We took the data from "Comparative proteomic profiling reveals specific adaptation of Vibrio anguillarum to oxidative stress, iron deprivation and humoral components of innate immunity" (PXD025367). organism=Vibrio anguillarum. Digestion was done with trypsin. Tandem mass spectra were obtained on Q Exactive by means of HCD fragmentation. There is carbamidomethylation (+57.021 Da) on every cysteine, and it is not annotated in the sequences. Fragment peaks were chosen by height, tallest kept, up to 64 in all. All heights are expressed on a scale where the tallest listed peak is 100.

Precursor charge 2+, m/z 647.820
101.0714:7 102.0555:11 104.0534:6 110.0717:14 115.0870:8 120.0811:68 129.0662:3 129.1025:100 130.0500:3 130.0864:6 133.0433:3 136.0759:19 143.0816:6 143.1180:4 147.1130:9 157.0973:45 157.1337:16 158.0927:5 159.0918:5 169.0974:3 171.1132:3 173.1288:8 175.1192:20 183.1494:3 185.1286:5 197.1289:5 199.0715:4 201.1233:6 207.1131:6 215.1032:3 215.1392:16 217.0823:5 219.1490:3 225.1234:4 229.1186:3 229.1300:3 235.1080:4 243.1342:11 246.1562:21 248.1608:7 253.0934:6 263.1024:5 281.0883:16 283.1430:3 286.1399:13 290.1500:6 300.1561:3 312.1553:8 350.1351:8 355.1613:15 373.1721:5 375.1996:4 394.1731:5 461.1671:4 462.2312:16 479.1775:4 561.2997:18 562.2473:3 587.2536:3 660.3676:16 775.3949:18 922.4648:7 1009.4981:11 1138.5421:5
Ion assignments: y1 at 175.1192, y2 at 246.1562, y3 at 375.1996, y4 at 462.2312, y5 at 561.2997, y6 at 660.3676, y7 at 775.3949, y8 at 922.4648, y9 at 1009.4981, y10 at 1138.5421, b1 at 157.0973, b2 at 286.1399, b3 at 373.1721, y1-NH3 at 158.0927, y2-NH3 at 229.1300, b3-H2O at 355.1613, a1 at 129.1025, internal ES-H2O at 199.0715, internal SF-CO at 207.1131, internal DV at 215.1032, internal ES at 217.0823, internal SF at 235.1080, internal FD at 263.1024, internal SFD at 350.1351, internal ESFD at 479.1775, immonium E at 102.0555, immonium F at 120.0811
Proposed sequence: (carb)-IESFDVVSEAR [0.90]
PTMs: carbamylation on the N-terminus
Share of listed intensity explained: 64%
Cleavages seen: 10 of 10
Protein match: ATP synthase subunit alpha (atpA, A0A191W7I8)
Residues: 16-26
Organism: Vibrio anguillarum
Observed mass: 1293.625 Da
Order not fixed by the main ion series: none